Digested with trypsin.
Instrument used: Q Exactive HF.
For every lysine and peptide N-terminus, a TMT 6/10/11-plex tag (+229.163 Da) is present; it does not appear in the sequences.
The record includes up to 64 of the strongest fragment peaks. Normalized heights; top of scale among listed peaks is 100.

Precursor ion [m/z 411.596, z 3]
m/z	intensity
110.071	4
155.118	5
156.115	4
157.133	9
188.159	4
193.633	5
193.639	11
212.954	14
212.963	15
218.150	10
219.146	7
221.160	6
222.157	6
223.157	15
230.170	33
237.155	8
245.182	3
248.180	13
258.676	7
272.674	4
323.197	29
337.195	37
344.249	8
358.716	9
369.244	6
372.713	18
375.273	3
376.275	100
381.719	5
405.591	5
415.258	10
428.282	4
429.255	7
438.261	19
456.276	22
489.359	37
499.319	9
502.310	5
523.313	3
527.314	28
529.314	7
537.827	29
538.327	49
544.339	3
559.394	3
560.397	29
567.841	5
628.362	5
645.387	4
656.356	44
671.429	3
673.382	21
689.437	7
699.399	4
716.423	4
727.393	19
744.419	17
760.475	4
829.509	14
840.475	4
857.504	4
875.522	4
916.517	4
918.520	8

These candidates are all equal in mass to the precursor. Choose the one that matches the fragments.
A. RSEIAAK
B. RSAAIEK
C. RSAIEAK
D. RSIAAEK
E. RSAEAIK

Candidate E. Tally of matched b and y ions: 6 for A, 9 for B, 9 for C, 6 for D and 16 for E.

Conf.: 99%
What each peak is:
- y1, 376.275
- b4-NH3, 656.356
- y2, 489.359
- b4^2, 337.195
- intact tag, 230.170
- y3, 560.397
- b3-NH3, 527.314
- b2-NH3, 456.276
- b4, 673.382
- b5-NH3, 727.393
- b5^2, 372.713
- b5, 744.419
- a6, 829.509
- b1^2, 193.639
- b2^2, 237.155
- b6^2, 429.255
- y4, 689.437
- p-H2O^3, 405.591
- b6, 857.504
- b6-NH3, 840.475
- a5, 716.423
- y5, 760.475
- a4, 645.387
- b3^2, 272.674
- b3, 544.339
- y2^2, 245.182
- y4-H2O, 671.429